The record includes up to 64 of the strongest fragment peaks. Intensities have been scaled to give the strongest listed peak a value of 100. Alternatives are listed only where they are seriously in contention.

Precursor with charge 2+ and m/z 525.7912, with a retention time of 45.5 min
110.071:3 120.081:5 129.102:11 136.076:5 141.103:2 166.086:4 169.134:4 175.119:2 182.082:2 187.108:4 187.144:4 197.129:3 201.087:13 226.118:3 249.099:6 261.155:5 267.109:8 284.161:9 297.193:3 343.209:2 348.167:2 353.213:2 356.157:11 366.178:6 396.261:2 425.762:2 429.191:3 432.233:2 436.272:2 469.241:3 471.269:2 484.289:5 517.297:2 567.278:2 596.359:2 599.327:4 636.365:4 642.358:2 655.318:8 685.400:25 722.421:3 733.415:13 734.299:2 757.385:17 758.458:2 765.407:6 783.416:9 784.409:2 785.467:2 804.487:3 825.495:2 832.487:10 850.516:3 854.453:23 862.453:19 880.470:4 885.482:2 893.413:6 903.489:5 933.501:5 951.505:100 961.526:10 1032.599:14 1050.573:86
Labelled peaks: immonium H (110.07); a(2) (169.13); b(2) (197.13); y(2)-18 (201.09); y(4)-18(2+) (226.12); int. PAK (297.19); y(3) (356.16); b(4) (396.26); y(4) (469.24); int. PAKWI (596.36); y(5) (655.32); int. PAKWIH (733.42); y(6)-18 (765.41); y(6) (783.42); a(7) (804.49); b(7) (832.49); y(7) (854.45); y(8)-18 (933.50); y(8) (951.51); b(8) (961.53); p (1050.57)
Proposed peptide: VPAKWIHEA - 0.99
Modified residues: none
Chemical formula: C50H75N13O12
Theoretical neutral mass: 1049.5658 Da
Mass error: +1.9 ppm
Bonds covered: 8 of 8
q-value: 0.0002
Taxon: Homo sapiens
Measured neutral mass: 1049.568 Da
Residues the ladder does not order: none

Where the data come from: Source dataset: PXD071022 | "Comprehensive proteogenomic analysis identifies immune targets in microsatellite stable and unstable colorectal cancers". This one is from Homo sapiens. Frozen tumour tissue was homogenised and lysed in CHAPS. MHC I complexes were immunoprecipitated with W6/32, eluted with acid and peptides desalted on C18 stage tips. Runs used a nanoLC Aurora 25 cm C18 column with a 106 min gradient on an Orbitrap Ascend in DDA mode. Experimental condition: material: primary tumor tissue (colon); clinical group: colorectal adenocarcinoma; extract: HLA class I peptides (W6/32 immunoprecipitation). Peptides analyzed as is, no protease digest. The instrument used was Orbitrap Ascend.